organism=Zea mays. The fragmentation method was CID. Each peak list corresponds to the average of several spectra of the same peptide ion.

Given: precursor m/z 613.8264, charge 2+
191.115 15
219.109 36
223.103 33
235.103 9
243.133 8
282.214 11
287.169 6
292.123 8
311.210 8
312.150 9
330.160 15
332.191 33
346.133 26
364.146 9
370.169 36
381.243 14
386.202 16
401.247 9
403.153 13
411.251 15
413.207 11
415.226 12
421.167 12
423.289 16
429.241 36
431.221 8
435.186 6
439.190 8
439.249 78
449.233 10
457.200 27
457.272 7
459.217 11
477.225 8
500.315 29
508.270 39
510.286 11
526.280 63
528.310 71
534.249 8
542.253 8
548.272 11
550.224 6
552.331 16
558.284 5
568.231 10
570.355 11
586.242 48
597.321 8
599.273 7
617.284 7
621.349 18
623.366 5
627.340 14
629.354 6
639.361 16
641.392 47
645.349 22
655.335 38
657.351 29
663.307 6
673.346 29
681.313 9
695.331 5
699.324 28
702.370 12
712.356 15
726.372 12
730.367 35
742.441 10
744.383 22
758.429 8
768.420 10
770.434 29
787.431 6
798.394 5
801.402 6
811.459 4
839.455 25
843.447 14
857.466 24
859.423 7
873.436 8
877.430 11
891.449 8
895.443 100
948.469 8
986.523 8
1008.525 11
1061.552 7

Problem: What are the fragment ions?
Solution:
mz,ion
191.12,a2
219.11,b2
223.10,y2
235.10,int. SF
243.13,int. IE
292.12,int. SFG
312.15,int. IES-H2O
330.16,int. IES
332.19,b3
346.13,int. ESF-H2O
364.15,int. ESF
370.17,y3
401.25,a4
421.17,int. ESFG
423.29,int. LPVI
429.24,b4
439.19,y4-H2O
439.25,int. PVIE
457.20,y4
457.27,int. FLPV
477.23,int. IESF
500.32,a5
526.28,int. PVIES
528.31,b5
568.23,y5-H2O
586.24,y5
641.39,b6
673.35,int. PVIESF
681.31,y6-H2O
699.32,y6
742.44,a7
770.43,b7
798.39,y7
839.46,b8-H2O
857.47,b8
877.43,y8-H2O
895.44,y8
986.52,b9-H2O
1008.53,y9
1061.55,b10

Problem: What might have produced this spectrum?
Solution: AFLPVIESFGF, 99%

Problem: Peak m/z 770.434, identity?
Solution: That peak, m/z 770.434, is b7: the first 7 residues (AFLPVIE), charge 1+.

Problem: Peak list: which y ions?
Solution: y2, y3, y4, y5, y6, y7, y8 and y9.